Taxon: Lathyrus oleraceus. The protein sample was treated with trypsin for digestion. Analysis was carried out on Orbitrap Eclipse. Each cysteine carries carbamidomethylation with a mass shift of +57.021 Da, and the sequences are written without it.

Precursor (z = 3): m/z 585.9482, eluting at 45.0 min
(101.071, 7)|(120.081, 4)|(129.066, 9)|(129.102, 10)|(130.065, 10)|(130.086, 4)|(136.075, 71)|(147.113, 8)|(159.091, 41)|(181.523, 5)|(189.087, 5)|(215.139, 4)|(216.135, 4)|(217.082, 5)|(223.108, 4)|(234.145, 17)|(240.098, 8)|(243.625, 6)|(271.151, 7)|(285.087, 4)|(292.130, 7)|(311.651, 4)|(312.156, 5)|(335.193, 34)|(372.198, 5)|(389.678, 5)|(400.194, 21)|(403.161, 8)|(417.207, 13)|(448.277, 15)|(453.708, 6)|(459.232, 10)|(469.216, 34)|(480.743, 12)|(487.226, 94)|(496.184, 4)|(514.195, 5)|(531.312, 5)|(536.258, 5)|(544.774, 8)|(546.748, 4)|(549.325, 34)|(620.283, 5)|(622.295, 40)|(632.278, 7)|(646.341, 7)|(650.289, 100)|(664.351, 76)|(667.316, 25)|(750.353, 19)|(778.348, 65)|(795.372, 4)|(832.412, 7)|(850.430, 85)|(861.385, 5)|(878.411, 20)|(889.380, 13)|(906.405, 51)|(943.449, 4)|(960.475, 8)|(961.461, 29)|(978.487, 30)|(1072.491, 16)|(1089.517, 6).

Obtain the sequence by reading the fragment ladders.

Neutral mass 1754.823 Da (precursor m/z 585.9482, 3+).

The y ions, taken from the C-terminus, build up from water plus a proton (19.018):
y1 147.113: +128.095 = K
y2 234.145: +87.032 = S
y3 335.193: +101.048 = T
y4 448.277: +113.084 = L/I
y5 549.325: +101.048 = T
y6 664.351: +115.026 = D
y7 850.430: +186.079 = W
y8 978.487: +128.057 = Q
Subtract the last y ion from the whole peptide (MH+): 777.34 = a gap, left open

b-ion ladder, read starting at the N-terminus, from a single proton (1.007):
b2 271.151: +270.144 = a gap that may be N + R (this step gives no order)
b3 400.194: +129.043 = E
b4 487.226: +87.032 = S
b5 650.289: +163.063 = Y
b6 778.348: +128.059 = Q
b7 906.405: +128.057 = Q

From these steps alone: [gap 270.144]ESYQQWDTLTSK. Read L as L or I.

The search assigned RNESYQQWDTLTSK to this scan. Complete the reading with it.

- RN: calculated 270.144, observed 270.144
The peptide's calculated mass is 1754.822 Da.

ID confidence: 0.99
Explained peaks: Imm-Q = 101.07, y1-H2O = 129.10, y1-NH3 = 130.09, Imm-Y = 136.08, y1 = 147.11, int TS = 189.09, int TL = 215.14, y2-H2O = 216.14, int ES = 217.08, y2 = 234.15, b2 = 271.15, int YQ = 292.13, y3 = 335.19, a3 = 372.20, b6(2+) = 389.68, b3 = 400.19, int WDT = 403.16, y7-NH3(2+) = 417.21, y4 = 448.28, b7(2+) = 453.71, a4 = 459.23, b4-H2O = 469.22, y8-H2O(2+) = 480.74, b4 = 487.23, y5-H2O = 531.31, y9-H2O(2+) = 544.77, b8(2+) = 546.75, y5 = 549.33, a5 = 622.30, b5-H2O = 632.28, y6-H2O = 646.34, b5 = 650.29, y6 = 664.35, a6 = 750.35, b6 = 778.35, y7 = 850.43, a7 = 878.41, b7-NH3 = 889.38, b7 = 906.41, y8-H2O = 960.48, y8-NH3 = 961.46, y8 = 978.49, y9-NH3 = 1089.52